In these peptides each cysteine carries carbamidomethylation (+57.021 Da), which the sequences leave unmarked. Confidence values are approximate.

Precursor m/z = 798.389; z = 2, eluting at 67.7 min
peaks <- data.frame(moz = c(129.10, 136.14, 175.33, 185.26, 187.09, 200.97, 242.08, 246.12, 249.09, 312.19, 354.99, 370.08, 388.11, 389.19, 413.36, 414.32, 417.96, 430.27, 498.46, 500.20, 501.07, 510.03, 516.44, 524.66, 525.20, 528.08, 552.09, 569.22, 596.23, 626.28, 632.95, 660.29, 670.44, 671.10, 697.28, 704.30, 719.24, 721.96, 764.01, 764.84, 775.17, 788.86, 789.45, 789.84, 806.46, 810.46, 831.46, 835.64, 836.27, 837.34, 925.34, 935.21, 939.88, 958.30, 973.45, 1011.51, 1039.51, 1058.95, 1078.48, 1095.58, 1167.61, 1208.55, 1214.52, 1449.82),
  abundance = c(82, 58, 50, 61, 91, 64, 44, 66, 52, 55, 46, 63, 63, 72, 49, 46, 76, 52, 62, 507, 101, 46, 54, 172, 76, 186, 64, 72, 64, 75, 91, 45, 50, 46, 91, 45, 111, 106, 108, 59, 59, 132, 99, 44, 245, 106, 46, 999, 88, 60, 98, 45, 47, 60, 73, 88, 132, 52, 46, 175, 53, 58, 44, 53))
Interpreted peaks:
626.28: y5
697.28: y6
810.46: y7
925.34: y8
1095.58: y10
1208.55: y11
388.11: b3
671.10: b6
1078.48: y10-NH3
370.08: b3-H2O
789.45: prec-H2O++
Assignment: EEEIGLDLAQHGER
Confidence in the match: 0.99
Modifications: none; Molecular formula: C66H106N20O26; Theoretical neutral mass: 1594.7587 Da; Matched intensity: 15%; From protein: Ammonium transporter (Nmar_1698, A9A2R7); Location: 503-516; Organism: Nitrosopumilus maritimus; Observed mass: 1594.763 Da; Order taken from the database: G5-L6, Q10-R14

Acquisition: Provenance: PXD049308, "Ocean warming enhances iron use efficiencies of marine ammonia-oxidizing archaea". Sample: Nitrosopumilus maritimus SCM1. Conditions of this sample: strain: SCM1; material: whole cells; medium: trace metal clean medium with 1 mM ammonia. Digestion: trypsin. Instrument of acquisition: Orbitrap Fusion. Fragment tolerance: 0.5 m/z.